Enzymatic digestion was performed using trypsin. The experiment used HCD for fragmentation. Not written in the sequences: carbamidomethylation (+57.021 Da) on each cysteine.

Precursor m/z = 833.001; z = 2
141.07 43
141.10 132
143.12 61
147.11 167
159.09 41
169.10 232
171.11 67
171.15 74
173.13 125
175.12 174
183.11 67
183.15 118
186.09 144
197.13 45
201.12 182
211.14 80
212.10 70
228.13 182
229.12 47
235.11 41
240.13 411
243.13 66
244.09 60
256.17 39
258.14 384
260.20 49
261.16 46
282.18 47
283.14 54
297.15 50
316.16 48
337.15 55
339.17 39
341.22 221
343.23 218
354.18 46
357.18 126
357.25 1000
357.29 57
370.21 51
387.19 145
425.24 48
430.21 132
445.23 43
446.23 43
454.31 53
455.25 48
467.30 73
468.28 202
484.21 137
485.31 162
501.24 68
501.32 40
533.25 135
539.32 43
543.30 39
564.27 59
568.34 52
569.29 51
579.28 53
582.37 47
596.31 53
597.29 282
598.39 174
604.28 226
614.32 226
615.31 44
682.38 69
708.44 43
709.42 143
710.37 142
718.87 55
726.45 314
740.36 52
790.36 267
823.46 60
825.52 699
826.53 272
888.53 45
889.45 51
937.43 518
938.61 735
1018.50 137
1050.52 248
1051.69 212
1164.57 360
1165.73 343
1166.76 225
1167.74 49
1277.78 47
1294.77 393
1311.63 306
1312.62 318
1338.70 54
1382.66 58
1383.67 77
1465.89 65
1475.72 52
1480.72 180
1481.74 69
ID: ISGLENLLVQLQPLK (almost certain, 99%)
Monoisotopic mass: 1663.9873 Da
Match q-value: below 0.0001
Organism: Bdellovibrio bacteriovorus
Measured neutral mass: 1663.987 Da
Residues whose order the peaks leave open: I1-S2
Peak identities: 147.11 is y1 +K, 260.20 is y2 +L, 357.25 is y3 +P, 485.31 is y4 +Q, 598.39 is y5 +L, 726.45 is y6 +Q, 825.52 is y7 +V, 938.61 is y8 +L, 1051.69 is y9 +L, 1165.73 is y10 +N, 1294.77 is y11 +E, 201.12 is b2 +IS, 258.14 is b3 +G, 614.32 is b6 +LEN, 467.30 is y4-18, 468.28 is y4-17, 709.42 is y6-17, 183.11 is b2-18, 240.13 is b3-18, 596.31 is b6-18, 597.29 is b6-17, 710.37 is b7-17, 823.46 is b8-17, 173.13 is a2, 143.12 is internal GL-28, 171.11 is internal GL, 183.15 is internal PL-28, 211.14 is internal PL, 228.13 is internal NL, 243.13 is internal LE, 244.09 is internal EN, 339.17 is internal LEN-18, 341.22 is internal NLL, 357.18 is internal LEN, 370.21 is internal QLQ, 387.19 is internal SGLE